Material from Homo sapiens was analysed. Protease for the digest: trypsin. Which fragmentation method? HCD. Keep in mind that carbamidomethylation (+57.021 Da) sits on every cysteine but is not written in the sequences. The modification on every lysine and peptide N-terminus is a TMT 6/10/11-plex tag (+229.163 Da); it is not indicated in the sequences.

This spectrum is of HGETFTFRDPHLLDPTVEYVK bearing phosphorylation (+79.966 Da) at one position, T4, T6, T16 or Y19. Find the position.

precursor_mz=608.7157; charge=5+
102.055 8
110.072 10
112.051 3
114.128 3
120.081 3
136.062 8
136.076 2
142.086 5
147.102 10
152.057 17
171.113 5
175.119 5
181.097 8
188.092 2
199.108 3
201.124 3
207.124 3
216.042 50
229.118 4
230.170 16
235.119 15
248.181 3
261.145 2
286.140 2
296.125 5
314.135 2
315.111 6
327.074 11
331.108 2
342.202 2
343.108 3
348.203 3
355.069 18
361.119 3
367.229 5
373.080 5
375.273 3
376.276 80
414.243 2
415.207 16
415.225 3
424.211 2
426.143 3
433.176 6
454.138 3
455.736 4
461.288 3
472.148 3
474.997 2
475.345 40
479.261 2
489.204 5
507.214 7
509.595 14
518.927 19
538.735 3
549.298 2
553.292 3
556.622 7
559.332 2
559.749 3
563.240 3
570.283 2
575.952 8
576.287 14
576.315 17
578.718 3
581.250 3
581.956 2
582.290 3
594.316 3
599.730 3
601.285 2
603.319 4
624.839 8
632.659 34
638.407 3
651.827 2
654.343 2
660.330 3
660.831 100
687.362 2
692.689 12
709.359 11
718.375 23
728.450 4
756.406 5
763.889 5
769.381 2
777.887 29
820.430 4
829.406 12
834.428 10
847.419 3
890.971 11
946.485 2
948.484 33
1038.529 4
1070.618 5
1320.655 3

Supporting ion data: y4^2 at 424.211, y3 at 718.375 and y4 at 847.419. Fit: Y19, not T16. Y19, not T6, is consistent with b14^3 at 632.659, b9^2 at 660.831 and b14^2 at 948.484. Supporting ion data: b14^3 at 632.659, b9^2 at 660.831 and b14^2 at 948.484. Fit: Y19, not T4. It is on Y19, making the peptide HGETFTFRDPHLLDPTVEY(ph)VK.

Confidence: 0.99
Peaks accounted for: y1 (376.276), y2 (475.345), y3 (718.375), y4 (847.419), y4^2 (424.211), y5 (946.485), b1 (367.229), b3 (553.292), b4 (654.343), b8^2 (603.319), b9 (1320.655), b9^2 (660.831), b10^2 (709.359), b11^2 (777.887), b11^3 (518.927), b12^2 (834.428), b12^3 (556.622), b13^2 (890.971), b13^3 (594.316), b14^2 (948.484), b14^3 (632.659), y4-18 (829.406), y4-18^2 (415.207), b9-18^2 (651.827), b16-18^2 (1038.529), int PT-28 (171.113), int PT-18 (181.097), int PT (199.108), int TV (201.124), int PH-28 (207.124), int LD (229.118), int PH (235.119), int DPT-18 (296.125), int DPT (314.135), int Y(ph)V-28 (315.111), int LLD (342.202), int Y(ph)V (343.108), int PHL (348.203), int EY(ph)-18 (355.069), int EY(ph) (373.080), int VEY(ph)-18 (454.138), int PHLL (461.288), int VEY(ph) (472.148), int HLLD (479.261), int PHLLD (576.315), imm(E) (102.055), imm(H) (110.072), imm(F) (120.081), imm(Y) (136.076), imm(Y(ph)) (216.042), whole tag (230.170)